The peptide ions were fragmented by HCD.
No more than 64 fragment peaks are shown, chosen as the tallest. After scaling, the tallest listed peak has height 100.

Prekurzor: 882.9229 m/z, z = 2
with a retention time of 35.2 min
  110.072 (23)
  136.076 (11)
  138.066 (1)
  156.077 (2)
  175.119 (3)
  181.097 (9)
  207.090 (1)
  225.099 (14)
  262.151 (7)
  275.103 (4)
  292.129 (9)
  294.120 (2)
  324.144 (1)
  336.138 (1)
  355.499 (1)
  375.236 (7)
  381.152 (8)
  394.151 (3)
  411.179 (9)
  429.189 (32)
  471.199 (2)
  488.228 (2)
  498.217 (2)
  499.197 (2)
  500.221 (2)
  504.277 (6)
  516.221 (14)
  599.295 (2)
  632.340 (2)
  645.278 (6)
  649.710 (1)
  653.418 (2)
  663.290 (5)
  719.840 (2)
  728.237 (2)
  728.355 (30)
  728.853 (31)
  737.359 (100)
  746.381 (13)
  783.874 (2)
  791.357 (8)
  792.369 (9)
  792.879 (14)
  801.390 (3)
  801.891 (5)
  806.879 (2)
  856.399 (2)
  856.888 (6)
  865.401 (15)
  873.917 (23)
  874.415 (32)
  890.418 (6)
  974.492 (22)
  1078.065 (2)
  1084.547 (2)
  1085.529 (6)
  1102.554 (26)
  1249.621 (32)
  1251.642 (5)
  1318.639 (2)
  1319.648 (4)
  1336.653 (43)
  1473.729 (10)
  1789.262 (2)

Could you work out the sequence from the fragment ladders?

Precursor (2+) at m/z 882.9229: neutral mass 1763.831 Da.

For the y series, read from the C-terminus and start from water plus a proton (19.018):
y1 175.119: +156.101 = R
y2 262.151: +87.032 = S
y3 375.236: +113.085 = L/I
y4 504.277: +129.041 = E
y5 632.340: +128.063 = Q
y6 746.381: +114.041 = N
y8 974.492: +228.111 = a mass that would fit D + L/I, or E + V, or M + P
y9 1102.554: +128.062 = Q
y10 1249.621: +147.067 = F
y11 1336.653: +87.032 = S
From the last y ion to the whole peptide (MH+): 428.19 = a stretch of undetermined residues

Take a proton (1.007) as the start and read the b series from the N-terminus:
b2 292.129: +291.122 = a mass that would fit Q + Y
b3 429.189: +137.060 = H
b4 516.221: +87.032 = S
b5 663.290: +147.069 = F
b7 890.418: +227.128 = a mass that would fit A + R, or L/I + N, or Q + V

From b 890.418, y 974.492 and the neutral mass: 99.06 = V
From b 890.418, y 746.381 and the neutral mass: 129.05 = E

Putting the steps together: [gap 291.122]HSFQVENQELSR. This is not a full sequence. Leu and Ile weigh the same, so both are written L.

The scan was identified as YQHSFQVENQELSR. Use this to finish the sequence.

YQ weighs 291.122, for the gap of 291.122.
Its calculated mass is 1763.823 Da, and the precursor gives 1763.831.

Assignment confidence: almost certain
Fragment matches: 175.119 [y1] | 262.151 [y2] | 375.236 [y3] | 504.277 [y4] | 632.340 [y5] | 746.381 [y6] | 974.492 [y8] | 1102.554 [y9] | 1249.621 [y10] | 1336.653 [y11] | 737.359 [y12^2] | 801.390 [y13^2] | 292.129 [b2] | 429.189 [b3] | 516.221 [b4] | 663.290 [b5] | 890.418 [b7] | 1084.547 [y9-H2O] | 1085.529 [y9-NH3] | 1318.639 [y11-H2O] | 728.853 [y12-NH3^2] | 792.879 [y13-NH3^2] | 275.103 [b2-NH3] | 411.179 [b3-H2O] | 499.197 [b4-NH3] | 645.278 [b5-H2O] | 488.228 [a4] | 873.917 [prec-H2O^2] | 874.415 [prec-NH3^2] | 207.090 [internal-HS-H2O] | 225.099 [internal-HS] | 110.072 [imm. H] | 136.076 [imm. Y] | 801.891 [y13^2 13C]